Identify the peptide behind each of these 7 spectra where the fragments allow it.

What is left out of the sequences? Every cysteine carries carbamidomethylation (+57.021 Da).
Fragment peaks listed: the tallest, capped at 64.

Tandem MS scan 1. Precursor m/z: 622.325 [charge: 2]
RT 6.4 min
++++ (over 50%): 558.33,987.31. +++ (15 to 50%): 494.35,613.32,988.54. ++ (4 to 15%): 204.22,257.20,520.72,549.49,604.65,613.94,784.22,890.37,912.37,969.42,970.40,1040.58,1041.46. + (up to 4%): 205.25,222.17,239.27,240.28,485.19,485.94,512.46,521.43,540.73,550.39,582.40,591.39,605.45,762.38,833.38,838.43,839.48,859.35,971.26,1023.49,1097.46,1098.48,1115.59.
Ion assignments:
204.22 → y2 +GK
762.38 → y8
833.38 → y9 +A
890.37 → y10 +G
987.31 → y11 +P
494.35 → y11²⁺
1115.59 → y12 +K
558.33 → y12²⁺
257.20 → b2 +KK
1040.58 → b11
969.42 → y11-H2O
240.28 → b2-NH3
1023.49 → b11-NH3
549.49 → b12²⁺ or y12-H2O²⁺
613.32 → precursor-H2O²⁺
1041.46 → b11 iso1
Possible peptides: {"KKPGAGNANSN[+0.9840]GK": "good"}
Bonds covered: 6 of 12 | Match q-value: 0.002 | Protein match: Metabotropic glutamate receptor 1 (Grm1, P97772) | Measured neutral mass: 1242.635 Da

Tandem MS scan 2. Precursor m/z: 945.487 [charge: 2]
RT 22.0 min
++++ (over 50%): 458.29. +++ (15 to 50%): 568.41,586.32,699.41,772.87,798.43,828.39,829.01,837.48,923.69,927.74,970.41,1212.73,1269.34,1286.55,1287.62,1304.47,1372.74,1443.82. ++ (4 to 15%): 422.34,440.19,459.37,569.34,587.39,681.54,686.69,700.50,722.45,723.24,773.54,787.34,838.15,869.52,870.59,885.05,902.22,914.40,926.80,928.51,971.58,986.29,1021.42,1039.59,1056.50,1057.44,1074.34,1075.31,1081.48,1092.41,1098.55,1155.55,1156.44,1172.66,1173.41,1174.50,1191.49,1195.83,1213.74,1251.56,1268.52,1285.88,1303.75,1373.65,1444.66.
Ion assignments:
458.29 → y4
586.32 → y5 +K
699.41 → y6 +I
798.43 → y7 +V
869.52 → y8 +A
970.41 → y9 +T
1098.55 → y10 +Q
1212.73 → y11 +N
1372.74 → y12 +C
1443.82 → y13 +A
722.45 → y13²⁺
772.87 → y14²⁺ +T
837.48 → y15²⁺ +E
1021.42 → b9
1092.41 → b10 +A
1191.49 → b11 +V
1304.47 → b12 +I
440.19 → y4-H2O
568.41 → y5-H2O
681.54 → y6-H2O
1081.48 → y10-NH3
902.22 → b8-H2O
1074.34 → b10-H2O
1173.41 → b11-H2O
1286.55 → b12-H2O
459.37 → y4 iso1
587.39 → y5 iso1
700.50 → y6 iso1
870.59 → y8 iso1
971.58 → y9 iso1
1213.74 → y11 iso1
1287.62 → b12-H2O iso1
1373.65 → y12 iso1
1444.66 → y13 iso1
Possible peptides: {"TN[+0.9840]ETACNQTAVIKPLTK": "firm"}
Bonds covered: 12 of 16 | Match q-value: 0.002 | Protein match: Metabotropic glutamate receptor 1 (Grm1, P97772) | Measured neutral mass: 1888.959 Da

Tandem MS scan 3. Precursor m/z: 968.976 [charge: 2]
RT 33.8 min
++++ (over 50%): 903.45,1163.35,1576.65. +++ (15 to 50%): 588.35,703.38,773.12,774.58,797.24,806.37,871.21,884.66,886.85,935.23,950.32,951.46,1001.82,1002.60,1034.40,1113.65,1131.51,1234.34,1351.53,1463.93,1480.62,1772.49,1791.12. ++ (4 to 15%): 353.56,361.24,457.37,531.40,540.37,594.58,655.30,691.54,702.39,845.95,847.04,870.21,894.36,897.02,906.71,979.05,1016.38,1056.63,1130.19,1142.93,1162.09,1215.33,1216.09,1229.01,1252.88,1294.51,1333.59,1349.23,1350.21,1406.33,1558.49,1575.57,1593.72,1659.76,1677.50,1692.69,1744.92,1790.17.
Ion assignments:
361.24 → y3 +TIK
531.40 → y5 +GI
588.35 → y6 +G
703.38 → y7 +N[+0.9840]
774.58 → y8 +A
903.45 → y9 +E
1002.60 → y10 +V
1131.51 → y11 +E
1294.51 → y12 +Y
1351.53 → y13 +G
1480.62 → y14 +E
1593.72 → y15 +I
797.24 → y15²⁺
1692.69 → y16 +V
847.04 → y16²⁺
806.37 → b7
935.23 → b8 +E
1034.40 → b9 +V
1163.35 → b10 +E
1234.34 → b11 +A
1406.33 → b13 +N[+0.9840]G
1576.65 → b15 +GI
1677.50 → b16 +T
1333.59 → y13-H2O
1016.38 → b9-H2O
1659.76 → b16-H2O
Possible peptides: {"DEVIEGYEVEAN[+0.9840]GGITIK": "firm"}
Bonds covered: 14 of 17 | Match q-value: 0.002 | Protein match: Metabotropic glutamate receptor 1 (Grm1, P97772) | Measured neutral mass: 1935.937 Da

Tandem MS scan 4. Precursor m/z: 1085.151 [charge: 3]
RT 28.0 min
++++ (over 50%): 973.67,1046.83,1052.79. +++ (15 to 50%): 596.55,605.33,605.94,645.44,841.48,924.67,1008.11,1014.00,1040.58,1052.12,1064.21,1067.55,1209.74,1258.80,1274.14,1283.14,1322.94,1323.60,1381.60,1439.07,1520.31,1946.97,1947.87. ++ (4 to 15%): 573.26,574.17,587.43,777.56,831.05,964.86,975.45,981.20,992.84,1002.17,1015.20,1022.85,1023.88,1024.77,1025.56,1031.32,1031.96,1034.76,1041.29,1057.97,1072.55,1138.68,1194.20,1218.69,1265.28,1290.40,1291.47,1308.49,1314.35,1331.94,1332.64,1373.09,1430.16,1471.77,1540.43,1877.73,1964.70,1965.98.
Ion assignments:
841.48 → y7
1209.74 → y11
605.33 → y11²⁺
831.05 → y14²⁺ +HFS[+79.9663]
973.67 → y17²⁺ +PST
1023.88 → y18²⁺ +T
1138.68 → y20²⁺ +DN
1331.94 → y23²⁺ +EEE
1381.60 → y24²⁺ +V
1439.07 → y25²⁺ +N
1520.31 → y26²⁺ +Y
1308.49 → b11
1877.73 → b16
1471.77 → b26²⁺
1540.43 → b27²⁺ +H
1031.96 → y19-H3PO4²⁺
1194.20 → y21-H2O²⁺
1218.69 → y22-H3PO4²⁺
1283.14 → y23-H3PO4²⁺
573.26 → b5-H2O
1291.47 → b11-NH3
924.67 → y17-H3PO4²⁺ or y16²⁺
1014.00 → y26³⁺ or b17-H2O²⁺
1052.79 → precursor-H3PO4³⁺
Possible peptides: {"TLYNVEEEDNTPSTHFS[+79.9663]PPSSPSM[+15.9949]VVHR": "fair", "TLYNVEEEDNTPSTHFSPPSS[+79.9663]PSM[+15.9949]VVHR": "speculative"}
Protein match: Metabotropic glutamate receptor 1 (Grm1, P97772) | Measured neutral mass: 3252.431 Da

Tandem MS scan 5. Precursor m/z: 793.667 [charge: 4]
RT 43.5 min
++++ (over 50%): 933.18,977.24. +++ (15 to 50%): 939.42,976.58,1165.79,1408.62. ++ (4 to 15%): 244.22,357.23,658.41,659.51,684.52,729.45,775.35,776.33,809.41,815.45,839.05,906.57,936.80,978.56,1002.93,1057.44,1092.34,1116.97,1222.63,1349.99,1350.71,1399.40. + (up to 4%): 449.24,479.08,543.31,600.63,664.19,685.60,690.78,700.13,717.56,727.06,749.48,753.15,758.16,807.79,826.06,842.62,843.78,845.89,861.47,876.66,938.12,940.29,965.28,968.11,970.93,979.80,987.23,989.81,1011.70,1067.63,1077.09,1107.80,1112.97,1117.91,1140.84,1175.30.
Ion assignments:
244.22 → y2 +PK
357.23 → y3 +I
543.31 → y5 +SV
658.41 → y6 +D
729.45 → y7 +A
842.62 → y8 +L
815.45 → y15²⁺
1011.70 → b10
1092.34 → b21²⁺
1165.79 → b22²⁺ +F
1408.62 → b27²⁺
938.12 → b19-H3PO4²⁺
1349.99 → b26-H2O²⁺
659.51 → y6 iso1
Possible peptides: {"GPPVATT[+79.9663]PPLPPHLSAEETPLFLADSVIPK": "tentative", "GPPVAT[+79.9663]TPPLPPHLSAEETPLFLADSVIPK": "speculative", "GPPVATTPPLPPHLS[+79.9663]AEETPLFLADSVIPK": "speculative"}
Measured neutral mass: 3170.639 Da

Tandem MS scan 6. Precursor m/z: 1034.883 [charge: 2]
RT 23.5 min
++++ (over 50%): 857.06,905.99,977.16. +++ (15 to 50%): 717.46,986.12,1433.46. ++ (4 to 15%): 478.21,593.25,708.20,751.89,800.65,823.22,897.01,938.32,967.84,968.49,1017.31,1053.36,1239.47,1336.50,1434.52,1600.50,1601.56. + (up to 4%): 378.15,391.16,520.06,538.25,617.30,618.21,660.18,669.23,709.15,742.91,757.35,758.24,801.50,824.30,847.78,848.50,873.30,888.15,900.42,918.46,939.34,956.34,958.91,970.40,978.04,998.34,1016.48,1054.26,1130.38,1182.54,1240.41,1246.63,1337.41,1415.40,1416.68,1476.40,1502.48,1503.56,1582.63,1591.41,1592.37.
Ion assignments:
391.16 → y3 +SER
478.21 → y4 +S
593.25 → y5 +D
708.20 → y6 +D
823.22 → y7 +D
938.32 → y8 +D
1053.36 → y9 +D
1239.47 → y11 +GE
1336.50 → y12 +P
1433.46 → y13 +P
717.46 → y13²⁺
1600.50 → y14 +S[+79.9663]
800.65 → y14²⁺
905.99 → y16²⁺ +PI
1016.48 → b9
1591.41 → b14
1415.40 → y13-H2O
1502.48 → y14-H3PO4
751.89 → y14-H3PO4²⁺
897.01 → y16-H2O²⁺
538.25 → b5-H3PO4
918.46 → b9-H3PO4
857.06 → y16-H3PO4²⁺ or y15²⁺
986.12 → precursor-H3PO4²⁺
709.15 → y6 iso1
824.30 → y7 iso1
939.34 → y8 iso1
1054.26 → y9 iso1
1240.41 → y11 iso1
1337.41 → y12 iso1
1434.52 → y13 iso1
1503.56 → y14-H3PO4 iso1
1592.37 → b14 iso1
1601.56 → y14 iso1
Possible peptides: {"EEPIS[+79.9663]PPGEDDDDDSSER": "firm"}
Bonds covered: 12 of 17 | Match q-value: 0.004 | Protein match: Metabotropic glutamate receptor 1 (Grm1, P97772) | Measured neutral mass: 2067.751 Da

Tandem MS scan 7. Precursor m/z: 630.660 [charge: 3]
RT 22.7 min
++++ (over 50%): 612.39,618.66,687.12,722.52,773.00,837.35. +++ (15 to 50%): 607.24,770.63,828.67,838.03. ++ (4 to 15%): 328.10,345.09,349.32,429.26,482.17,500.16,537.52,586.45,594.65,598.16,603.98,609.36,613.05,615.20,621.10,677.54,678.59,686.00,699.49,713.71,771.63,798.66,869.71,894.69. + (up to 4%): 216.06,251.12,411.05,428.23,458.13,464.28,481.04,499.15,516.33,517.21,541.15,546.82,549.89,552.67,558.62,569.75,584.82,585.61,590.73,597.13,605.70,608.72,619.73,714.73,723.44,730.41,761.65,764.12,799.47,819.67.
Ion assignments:
586.45 → y5
699.49 → y6 +I
798.66 → y7 +V
869.71 → y8 +A
607.24 → y11²⁺ +N[+0.9840]QT
687.12 → y12²⁺ +C
838.03 → y15²⁺ +ETA
216.06 → b2 +TN
345.09 → b3 +E
517.21 → b5 +TA
799.47 → y7 iso1
Possible peptides: {"TNETACN[+0.9840]QTAVIKPLTK": "good", "TNETACNQ[+0.9840]TAVIKPLTK": "speculative"}
Bonds covered: 8 of 16 | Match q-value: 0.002 | Protein match: Metabotropic glutamate receptor 1 (Grm1, P97772) | Measured neutral mass: 1888.958 Da

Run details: Origin (species): Mus musculus. Proteolysis: trypsin. Instrument: LTQ Orbitrap; fragmentation: CID. Fragments were measured at unit resolution, so match them within 0.5 m/z.